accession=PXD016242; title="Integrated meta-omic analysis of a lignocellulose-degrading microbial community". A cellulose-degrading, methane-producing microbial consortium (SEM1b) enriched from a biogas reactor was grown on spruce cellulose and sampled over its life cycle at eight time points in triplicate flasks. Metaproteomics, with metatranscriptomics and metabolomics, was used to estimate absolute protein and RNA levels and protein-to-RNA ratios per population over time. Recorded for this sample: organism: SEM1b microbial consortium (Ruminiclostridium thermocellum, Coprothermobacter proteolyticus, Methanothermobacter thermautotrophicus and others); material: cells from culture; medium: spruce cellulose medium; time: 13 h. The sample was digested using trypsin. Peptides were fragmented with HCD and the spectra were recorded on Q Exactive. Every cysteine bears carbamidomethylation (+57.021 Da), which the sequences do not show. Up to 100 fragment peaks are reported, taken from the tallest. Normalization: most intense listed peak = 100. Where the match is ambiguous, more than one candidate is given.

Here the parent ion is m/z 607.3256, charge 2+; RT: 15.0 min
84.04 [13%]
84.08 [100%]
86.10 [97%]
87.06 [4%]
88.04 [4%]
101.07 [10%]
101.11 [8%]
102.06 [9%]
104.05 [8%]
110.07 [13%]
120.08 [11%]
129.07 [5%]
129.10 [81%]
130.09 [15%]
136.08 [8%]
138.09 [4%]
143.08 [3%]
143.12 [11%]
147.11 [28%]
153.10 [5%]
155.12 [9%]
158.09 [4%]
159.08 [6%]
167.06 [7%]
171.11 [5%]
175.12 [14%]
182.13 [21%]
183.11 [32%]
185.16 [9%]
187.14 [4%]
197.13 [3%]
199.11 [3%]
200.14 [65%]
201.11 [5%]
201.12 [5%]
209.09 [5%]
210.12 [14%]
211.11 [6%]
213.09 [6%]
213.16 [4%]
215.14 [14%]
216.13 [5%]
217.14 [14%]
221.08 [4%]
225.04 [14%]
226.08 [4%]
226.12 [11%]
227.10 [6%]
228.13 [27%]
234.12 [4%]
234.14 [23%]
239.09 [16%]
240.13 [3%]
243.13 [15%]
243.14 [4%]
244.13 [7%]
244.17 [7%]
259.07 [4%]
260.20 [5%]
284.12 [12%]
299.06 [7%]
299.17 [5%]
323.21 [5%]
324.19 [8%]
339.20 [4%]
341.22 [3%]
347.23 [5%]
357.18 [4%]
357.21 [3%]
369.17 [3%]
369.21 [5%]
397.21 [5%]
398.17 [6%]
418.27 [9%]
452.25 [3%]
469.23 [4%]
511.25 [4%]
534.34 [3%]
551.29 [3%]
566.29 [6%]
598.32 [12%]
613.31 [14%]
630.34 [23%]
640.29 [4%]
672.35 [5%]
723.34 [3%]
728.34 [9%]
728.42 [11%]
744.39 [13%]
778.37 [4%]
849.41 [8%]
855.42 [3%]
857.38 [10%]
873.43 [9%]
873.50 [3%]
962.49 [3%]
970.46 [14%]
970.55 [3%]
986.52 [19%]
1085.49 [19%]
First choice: QVLENPDAISK
Estimated confidence: very high
Alternative assignments: none close
Modified residues: none | Chemical formula: C52H88N14O19 | Theoretical neutral mass: 1212.6350 Da | Precursor error: +1.3 ppm | Bond coverage: 8 of 10 | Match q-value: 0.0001 | Protein's organism: Acetivibrio thermocellus | Residues whose order the peaks leave open: Q1-V2, P6-D7
Peak identities: [(147.11, "y1+"), (234.14, "y2+"), (347.23, "y3+"), (418.27, "y4+"), (630.34, "y6+"), (744.39, "y7+"), (873.43, "y8+"), (986.52, "y9+"), (228.13, "b2+"), (341.22, "b3+"), (129.10, "y1-H2O+"), (130.09, "y1-NH3+"), (216.13, "y2-H2O+"), (855.42, "y8-H2O+"), (210.12, "b2-H2O+"), (211.11, "b2-NH3+"), (323.21, "b3-H2O+"), (324.19, "b3-NH3+"), (452.25, "b4-H2O+"), (566.29, "b5-H2O+"), (778.37, "b7-H2O+"), (849.41, "b8-H2O+"), (962.49, "b9-H2O+"), (101.07, "a1+"), (200.14, "a2+"), (598.32, "precursor-H2O++"), (284.12, "internal PDA"), (357.18, "internal LEN"), (397.21, "internal PDAI"), (398.17, "internal NPDA"), (84.04, "imm E-H2O"), (84.08, "imm K-NH3"), (86.10, "imm L/I"), (87.06, "imm N"), (88.04, "imm D"), (101.11, "imm K"), (102.06, "imm E")]